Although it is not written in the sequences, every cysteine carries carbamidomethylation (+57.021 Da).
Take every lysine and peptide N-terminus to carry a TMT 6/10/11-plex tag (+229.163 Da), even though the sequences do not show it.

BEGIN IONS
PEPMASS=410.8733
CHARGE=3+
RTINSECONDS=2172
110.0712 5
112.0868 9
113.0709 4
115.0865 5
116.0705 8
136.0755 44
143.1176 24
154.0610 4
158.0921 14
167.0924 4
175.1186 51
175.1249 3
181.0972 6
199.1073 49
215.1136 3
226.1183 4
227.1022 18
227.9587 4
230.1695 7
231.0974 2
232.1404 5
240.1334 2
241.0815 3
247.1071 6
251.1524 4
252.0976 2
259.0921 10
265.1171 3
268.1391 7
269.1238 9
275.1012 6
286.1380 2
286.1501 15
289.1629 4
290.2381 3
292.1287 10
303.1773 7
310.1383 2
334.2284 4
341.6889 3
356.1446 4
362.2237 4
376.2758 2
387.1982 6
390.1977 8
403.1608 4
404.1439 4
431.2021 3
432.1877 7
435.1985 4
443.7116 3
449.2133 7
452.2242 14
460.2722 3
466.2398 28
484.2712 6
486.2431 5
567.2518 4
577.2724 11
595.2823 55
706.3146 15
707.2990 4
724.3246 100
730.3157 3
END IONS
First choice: DRYDGYGR (confidence 99%)
Formula: C50[13C]4H80N15[15N]O17
Error: -0.9 ppm
Bond coverage: 6 of 7
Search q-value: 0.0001
Taxon: Drosophila melanogaster
Neutral mass: 1229.598 Da
Fragment assignments: {"imm R-NH3": 112.0868, "imm Y": 136.0755, "y1-NH3+": 158.0921, "y1+": 175.1186, "y2-NH3+": 215.1136, "tag ion": 230.1695, "y2+": 232.1404, "b2++": 251.1524, "b4++": 390.1977, "y4-NH3+": 435.1985, "y7++": 443.7116, "y4+": 452.2242, "b2-NH3+": 484.2712, "y5+": 567.2518, "y6+": 730.3157}

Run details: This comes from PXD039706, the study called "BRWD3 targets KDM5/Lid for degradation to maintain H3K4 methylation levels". Organism: Drosophila melanogaster. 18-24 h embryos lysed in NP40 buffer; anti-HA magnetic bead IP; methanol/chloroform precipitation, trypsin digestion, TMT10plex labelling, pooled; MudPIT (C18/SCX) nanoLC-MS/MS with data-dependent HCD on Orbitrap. Experimental condition: material: embryos; time: 18-24 h after egg laying; extract: anti-HA immunoprecipitation; mixed conditions: BRWD3-HA IP and Oregon-R control IP, 3 replicates each. Digested with trypsin. Instrument: Orbitrap Fusion (fragmentation by HCD).